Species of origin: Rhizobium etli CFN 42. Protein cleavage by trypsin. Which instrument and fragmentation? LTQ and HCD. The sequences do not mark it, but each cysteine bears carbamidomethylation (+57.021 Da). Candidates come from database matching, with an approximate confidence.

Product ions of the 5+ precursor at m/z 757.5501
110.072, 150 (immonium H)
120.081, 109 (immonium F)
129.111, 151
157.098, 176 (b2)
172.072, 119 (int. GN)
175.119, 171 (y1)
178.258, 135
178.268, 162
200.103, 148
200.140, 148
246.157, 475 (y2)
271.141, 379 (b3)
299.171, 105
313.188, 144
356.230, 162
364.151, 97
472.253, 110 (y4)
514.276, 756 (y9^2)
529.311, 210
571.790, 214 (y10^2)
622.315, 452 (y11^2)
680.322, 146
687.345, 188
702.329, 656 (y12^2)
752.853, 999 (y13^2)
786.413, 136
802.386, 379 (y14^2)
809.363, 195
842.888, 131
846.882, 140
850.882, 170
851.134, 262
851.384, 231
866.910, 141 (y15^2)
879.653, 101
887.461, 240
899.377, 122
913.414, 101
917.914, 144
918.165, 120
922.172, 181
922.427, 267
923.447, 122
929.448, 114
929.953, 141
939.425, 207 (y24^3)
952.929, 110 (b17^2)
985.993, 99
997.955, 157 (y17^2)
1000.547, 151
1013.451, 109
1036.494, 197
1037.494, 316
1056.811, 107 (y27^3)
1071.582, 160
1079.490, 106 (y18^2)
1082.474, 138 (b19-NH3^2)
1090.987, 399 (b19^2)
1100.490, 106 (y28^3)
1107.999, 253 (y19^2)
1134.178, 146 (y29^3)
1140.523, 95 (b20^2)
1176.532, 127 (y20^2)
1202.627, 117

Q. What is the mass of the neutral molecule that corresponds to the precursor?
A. 3782.714 Da, from (m/z − 1.00728) × 5.

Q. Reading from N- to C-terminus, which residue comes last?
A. R = arginine.

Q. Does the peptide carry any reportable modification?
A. The answer is no.

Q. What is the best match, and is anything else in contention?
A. VGNLTMTNHPVHMHGYDFEVTCTDGGWVRPEAR
Probability correct: 0.99
Probably co-isolated: AQLMALTVTPNEAR [z=2] - b2 200.10, b3 313.19, y6 687.35, y7 786.41, y8 887.46, y9 1000.55, y10 1071.58, y11 1202.63